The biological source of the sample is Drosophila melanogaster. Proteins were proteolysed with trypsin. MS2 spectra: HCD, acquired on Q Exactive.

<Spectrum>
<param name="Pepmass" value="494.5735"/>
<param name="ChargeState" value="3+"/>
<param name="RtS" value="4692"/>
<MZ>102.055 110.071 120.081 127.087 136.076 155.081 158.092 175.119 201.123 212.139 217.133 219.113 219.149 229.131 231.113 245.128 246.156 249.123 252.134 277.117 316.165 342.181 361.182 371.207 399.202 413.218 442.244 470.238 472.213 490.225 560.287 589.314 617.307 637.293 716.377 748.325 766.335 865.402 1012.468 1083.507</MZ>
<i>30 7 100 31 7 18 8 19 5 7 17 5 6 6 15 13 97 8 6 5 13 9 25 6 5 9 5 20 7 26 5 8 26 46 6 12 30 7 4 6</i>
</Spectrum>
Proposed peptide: GPPFAFVEFEDAR (prob. 0.99)
Modified residues: none | Formula: C70H96N16O20 | Backbone bonds with an ion: 11 of 12 | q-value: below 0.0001 | Protein match: LD40489p (SF2, Q9V3W7) | Protein positions: 43-55 | Taxon: Drosophila melanogaster | Precursor neutral mass: 1480.699 Da | Order not shown by the fragments: G1-P2
Peak assignments: 175.119 [y1]; 246.156 [y2]; 361.182 [y3]; 490.225 [y4]; 637.293 [y5]; 766.335 [y6]; 865.402 [y7]; 1012.468 [y8]; 1083.507 [y9]; 155.081 [b2]; 252.134 [b3]; 399.202 [b4]; 470.238 [b5]; 617.307 [b6]; 716.377 [b7]; 158.092 [y1-NH3]; 229.131 [y2-NH3]; 472.213 [y4-H2O]; 748.325 [y6-H2O]; 127.087 [a2]; 371.207 [a4]; 442.244 [a5]; 589.314 [a6]; 217.133 [internal PF-CO]; 219.113 [internal FA]; 245.128 [internal PF]; 249.123 [internal EF-CO]; 277.117 [internal EF]; 316.165 [internal PFA]; 342.181 [internal PPF]; 413.218 [internal PPFA]; 560.287 [internal PPFAF]; 102.055 [Imm-E]; 120.081 [Imm-F]